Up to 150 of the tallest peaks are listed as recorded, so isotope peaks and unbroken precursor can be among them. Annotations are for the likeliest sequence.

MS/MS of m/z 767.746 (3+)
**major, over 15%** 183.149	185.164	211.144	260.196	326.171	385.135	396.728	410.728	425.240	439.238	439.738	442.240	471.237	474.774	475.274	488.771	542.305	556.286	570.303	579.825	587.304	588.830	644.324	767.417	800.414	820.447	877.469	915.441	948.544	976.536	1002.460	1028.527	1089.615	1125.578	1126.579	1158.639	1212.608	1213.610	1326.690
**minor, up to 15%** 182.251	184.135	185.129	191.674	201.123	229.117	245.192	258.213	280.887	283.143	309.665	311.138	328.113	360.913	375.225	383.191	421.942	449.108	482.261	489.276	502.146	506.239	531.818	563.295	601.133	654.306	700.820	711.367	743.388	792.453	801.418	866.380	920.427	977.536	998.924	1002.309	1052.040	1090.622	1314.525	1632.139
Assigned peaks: 183.149 is int PL-CO, 201.123 is int IS, 211.144 is int PL, 229.117 is int LD, 260.196 is y2, 326.171 is int PLD, 328.113 is int PDD, 375.225 is y3, 383.191 is int PLDG, 385.135 is int GPDD, 410.728 is b7²⁺, 439.238 is b8²⁺, 439.738 is b8²⁺ 13C, 471.237 is b4, 482.261 is int PLDGV, 488.771 is b9²⁺, 489.276 is b9²⁺ 13C, 542.305 is a5, 563.295 is y11²⁺, 570.303 is b5, 579.825 is b11-H2O²⁺, 587.304 is y5, 588.830 is b11²⁺, 644.324 is y6, 743.388 is y7, 792.453 is a7, 800.414 is y8, 801.418 is y8 13C, 820.447 is b7, 877.469 is b8, 915.441 is y9, 948.544 is a9, 976.536 is b9, 977.536 is b9 13C, 1028.527 is y10, 1089.615 is b10, 1090.622 is b10 13C, 1125.578 is y11, 1126.579 is y11 13C, 1158.639 is b11-H2O, 1212.608 is y12, 1213.610 is y12 13C
Putative IDs:
- GLYHVLHGVISPLDGVGPDDIK, very strong
Formula: C105H165N27O31
Monoisotopic mass: 2300.2165 Da
Bonds covered: 15 of 21
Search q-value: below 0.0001
Stretches of unproven order: G1-H4, L6-H7, P18-D19, I21-K22

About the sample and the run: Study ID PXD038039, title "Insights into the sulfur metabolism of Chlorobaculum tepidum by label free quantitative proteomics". Derived from Chlorobaculum tepidum TLS. Sample details: material: whole cell lysate; time: 40 hours post incubation. Digestion: trypsin. How were the ions fragmented? By HCD.